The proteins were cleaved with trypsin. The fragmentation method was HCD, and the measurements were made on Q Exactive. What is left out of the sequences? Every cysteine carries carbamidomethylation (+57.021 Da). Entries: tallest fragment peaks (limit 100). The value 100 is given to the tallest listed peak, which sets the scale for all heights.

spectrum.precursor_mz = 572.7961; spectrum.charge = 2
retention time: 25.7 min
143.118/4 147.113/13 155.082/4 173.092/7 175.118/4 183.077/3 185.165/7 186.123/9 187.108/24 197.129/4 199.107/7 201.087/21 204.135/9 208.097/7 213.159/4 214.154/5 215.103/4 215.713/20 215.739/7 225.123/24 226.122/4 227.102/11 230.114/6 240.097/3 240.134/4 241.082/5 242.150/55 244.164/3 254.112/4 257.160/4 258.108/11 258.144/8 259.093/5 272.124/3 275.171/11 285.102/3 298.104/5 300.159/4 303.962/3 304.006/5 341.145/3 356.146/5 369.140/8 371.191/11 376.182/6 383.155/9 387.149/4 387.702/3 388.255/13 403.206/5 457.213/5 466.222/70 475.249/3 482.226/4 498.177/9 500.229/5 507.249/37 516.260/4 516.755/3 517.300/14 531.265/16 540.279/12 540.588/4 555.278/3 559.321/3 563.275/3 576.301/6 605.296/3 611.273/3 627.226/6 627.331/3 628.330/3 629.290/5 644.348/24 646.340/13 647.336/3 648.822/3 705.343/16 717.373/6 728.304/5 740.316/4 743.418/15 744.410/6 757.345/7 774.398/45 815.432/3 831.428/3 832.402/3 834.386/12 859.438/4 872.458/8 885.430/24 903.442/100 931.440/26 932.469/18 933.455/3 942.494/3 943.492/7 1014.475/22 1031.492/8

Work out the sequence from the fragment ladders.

The precursor sits at m/z 572.7961 with charge 2+, so the neutral mass is 1143.578 Da.

y series, reading in from the C-terminus, initial value water plus a proton (19.018):
y1 147.113: +128.095 = K
y2 275.171: +128.058 = Q
y3 388.255: +113.084 = L/I
y4 517.300: +129.045 = E
y5 646.340: +129.040 = E
y6 717.373: +71.033 = A
y7 774.398: +57.025 = G
y8 903.442: +129.044 = E
y9 1031.492: +128.050 = Q
Taking the last y ion from MH+ leaves 113.09 = L/I

Start at 1.007 (a proton) and follow the b series from the N-terminus:
b2 242.150: +241.143 = a gap that could be L/I + Q
b3 371.191: +129.041 = E

The peptide comes out as IQEGAEELQK, calculated mass 1143.577 Da. The steps do not tell L from I, so the letters chosen there are not shown by the ladders.

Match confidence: 0.99
Explained peaks: 903.442 (y8), 242.150 (b2), 774.398 (y7), 507.249 (y9-18^2), 225.123 (b2-17), 885.430 (y8-18), 1014.475 (y9-17), 201.087 (internal AE), 517.300 (y4), 646.340 (y5), 147.113 (y1), 388.255 (y3), 258.108 (internal QE), 275.171 (y2), 371.191 (b3), 258.144 (y2-17), 1031.492 (y9), 173.092 (internal AE-28), 230.114 (internal QE-28), 717.373 (y6), 214.154 (a2), 241.082 (internal EE-18), 259.093 (internal EE), 387.149 (internal EGAE), 740.316 (b7-17), 516.260 (y9^2), 257.160 (y2-18), 482.226 (b5-17), 183.077 (internal AE-18), 628.330 (y5-18), 611.273 (b6-17), 240.097 (internal QE-18), 387.702 (y7^2)
Probably mixed in: DVPEETVGDGK (2+, m/z 573.27): 204.135 (y2), 215.103 (b2), 376.182 (y4), 475.249 (y5), 576.301 (y6), 705.343 (y7), 834.386 (y8), 931.440 (y9)